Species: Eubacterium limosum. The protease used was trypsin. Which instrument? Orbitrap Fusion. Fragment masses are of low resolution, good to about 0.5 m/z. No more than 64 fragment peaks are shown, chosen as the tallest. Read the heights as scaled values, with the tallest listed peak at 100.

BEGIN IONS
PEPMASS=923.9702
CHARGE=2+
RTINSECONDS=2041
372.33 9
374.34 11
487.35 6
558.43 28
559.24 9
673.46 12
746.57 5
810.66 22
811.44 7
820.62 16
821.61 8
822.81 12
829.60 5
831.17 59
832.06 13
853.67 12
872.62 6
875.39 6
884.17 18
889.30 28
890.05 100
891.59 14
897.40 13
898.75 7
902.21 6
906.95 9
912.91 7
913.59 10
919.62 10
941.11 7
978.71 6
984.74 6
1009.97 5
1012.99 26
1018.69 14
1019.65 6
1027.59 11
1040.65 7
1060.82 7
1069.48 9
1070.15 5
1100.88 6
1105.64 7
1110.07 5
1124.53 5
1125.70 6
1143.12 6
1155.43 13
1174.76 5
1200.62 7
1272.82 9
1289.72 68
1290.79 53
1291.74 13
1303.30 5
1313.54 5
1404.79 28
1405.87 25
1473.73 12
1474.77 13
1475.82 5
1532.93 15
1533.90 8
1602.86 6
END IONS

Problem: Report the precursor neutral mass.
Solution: The expression (m/z − 1.00728) × 2 evaluates to 1845.926 Da.

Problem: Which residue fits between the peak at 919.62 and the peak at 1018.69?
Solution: Taking the difference yields 99.07, in agreement with valine (V), residue mass 99.07.

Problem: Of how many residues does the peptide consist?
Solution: Its length is 19 residues.

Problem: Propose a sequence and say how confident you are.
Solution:
1) SVQGADPSSVVFDAIGAAR (confident, 99%)

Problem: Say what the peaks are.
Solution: 372.33 b4, 374.34 y4, 487.35 y5, 558.43 y6 or b6, 673.46 y7, 820.62 y8, 821.61 y8 iso1, 829.60 b9, 831.17 y17^2, 919.62 y9, 1018.69 y10, 1019.65 y10 iso1, 1027.59 b11, 1105.64 y11, 1289.72 y13 or b13, 1404.79 y14, 1405.87 y14 iso1, 1473.73 b15, 1474.77 b15 iso1, 1532.93 y16, 1533.90 y16 iso1

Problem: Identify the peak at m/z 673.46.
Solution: That's y7 at m/z 673.46, in other words the last 7 residues (DAIGAAR), charge 1+.

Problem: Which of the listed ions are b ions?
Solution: b4, b9, b11 and b15.

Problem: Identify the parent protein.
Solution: Signal recognition particle receptor FtsY (ftsY, A0AAC9W3V3), residues 161 to 179.

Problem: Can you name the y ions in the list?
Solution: y4, y5, y7, y8, y9, y10, y11, y14, y16 and y17.